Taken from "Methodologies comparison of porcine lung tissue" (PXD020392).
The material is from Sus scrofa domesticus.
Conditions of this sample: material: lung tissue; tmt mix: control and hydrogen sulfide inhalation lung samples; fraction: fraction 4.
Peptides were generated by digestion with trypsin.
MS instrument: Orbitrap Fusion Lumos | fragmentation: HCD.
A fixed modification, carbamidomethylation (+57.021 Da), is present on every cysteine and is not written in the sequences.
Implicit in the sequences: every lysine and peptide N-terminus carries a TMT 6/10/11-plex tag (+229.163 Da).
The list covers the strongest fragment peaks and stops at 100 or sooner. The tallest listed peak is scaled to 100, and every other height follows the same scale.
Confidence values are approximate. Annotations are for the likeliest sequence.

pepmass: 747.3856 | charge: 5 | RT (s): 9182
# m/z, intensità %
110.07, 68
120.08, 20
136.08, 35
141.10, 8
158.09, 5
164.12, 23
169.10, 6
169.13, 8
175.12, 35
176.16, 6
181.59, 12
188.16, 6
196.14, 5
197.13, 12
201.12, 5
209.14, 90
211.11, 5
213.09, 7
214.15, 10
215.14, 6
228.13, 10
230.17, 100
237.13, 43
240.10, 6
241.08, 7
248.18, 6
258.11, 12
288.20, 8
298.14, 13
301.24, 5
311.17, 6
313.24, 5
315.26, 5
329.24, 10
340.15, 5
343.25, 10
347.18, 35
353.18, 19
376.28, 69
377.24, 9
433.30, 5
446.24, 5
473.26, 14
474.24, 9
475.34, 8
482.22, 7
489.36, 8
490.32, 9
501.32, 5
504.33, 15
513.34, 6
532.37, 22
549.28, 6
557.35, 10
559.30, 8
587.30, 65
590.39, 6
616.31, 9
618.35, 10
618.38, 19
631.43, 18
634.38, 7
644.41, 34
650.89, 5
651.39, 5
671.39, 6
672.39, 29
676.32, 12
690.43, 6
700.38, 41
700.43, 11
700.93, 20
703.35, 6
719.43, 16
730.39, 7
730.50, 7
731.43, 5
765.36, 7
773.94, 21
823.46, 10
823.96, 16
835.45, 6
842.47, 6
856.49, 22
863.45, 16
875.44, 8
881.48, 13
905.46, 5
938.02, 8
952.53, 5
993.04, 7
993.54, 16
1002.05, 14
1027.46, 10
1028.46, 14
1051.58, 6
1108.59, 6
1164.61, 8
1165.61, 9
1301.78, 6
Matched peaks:
- intact tag, 230.17
- y1, 376.28
- immonium H, 110.07
- b4, 587.30
- b5, 700.38
- immonium Y, 136.08
- a5, 672.39
- y3, 532.37
- y12(2+), 773.94
- immonium F, 120.08
- y4, 631.43
- b6, 863.45
- b3, 473.26
- int(PAE), 298.14
- y2, 475.34
- a4, 559.30
- y5, 730.50
- y17(2+), 1108.59
- y13(2+), 842.47
- a6, 835.45
- y15-H2O(2+), 952.53
Possible sequences:
1. GGENIYPAELEDFFHTHPQVQDVQVVGVK + a sodium ion in place of a proton (+21.982 Da) (site open): 0.40
2. other: 0.60